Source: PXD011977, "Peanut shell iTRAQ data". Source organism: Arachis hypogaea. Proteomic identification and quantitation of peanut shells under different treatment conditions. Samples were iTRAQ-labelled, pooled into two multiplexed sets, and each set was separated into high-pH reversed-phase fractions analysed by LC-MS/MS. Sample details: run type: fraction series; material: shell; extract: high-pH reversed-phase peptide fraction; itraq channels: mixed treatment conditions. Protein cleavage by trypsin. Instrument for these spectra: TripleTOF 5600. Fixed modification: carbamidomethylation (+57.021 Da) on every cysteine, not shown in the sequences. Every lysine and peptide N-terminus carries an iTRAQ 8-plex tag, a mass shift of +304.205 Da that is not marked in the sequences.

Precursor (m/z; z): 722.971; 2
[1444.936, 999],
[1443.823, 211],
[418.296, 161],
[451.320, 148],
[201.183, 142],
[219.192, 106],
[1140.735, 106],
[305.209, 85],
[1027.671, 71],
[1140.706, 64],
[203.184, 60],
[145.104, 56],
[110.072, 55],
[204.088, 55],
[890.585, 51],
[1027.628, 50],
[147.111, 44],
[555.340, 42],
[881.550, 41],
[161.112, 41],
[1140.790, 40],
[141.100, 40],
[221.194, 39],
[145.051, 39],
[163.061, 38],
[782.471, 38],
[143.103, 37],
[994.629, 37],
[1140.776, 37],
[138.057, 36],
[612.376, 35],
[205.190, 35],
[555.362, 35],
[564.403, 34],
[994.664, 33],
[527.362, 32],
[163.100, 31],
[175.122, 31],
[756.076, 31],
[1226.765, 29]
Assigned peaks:
  451.32 y1
  564.40 y2
  890.59 y6
  1027.67 y7
  418.30 b1
  555.36 b2
  612.38 b3
  782.47 b5
  881.55 b6
  994.63 b7
  527.36 a2
  1444.94 parent
  110.07 Imm-H
Proposed peptide: LHGGLVIK
Assignment confidence: near certain
Formula: C53[13C]14H117N17[15N]2O15 | Intensity explained: 53% | Order taken from the database: G4-L5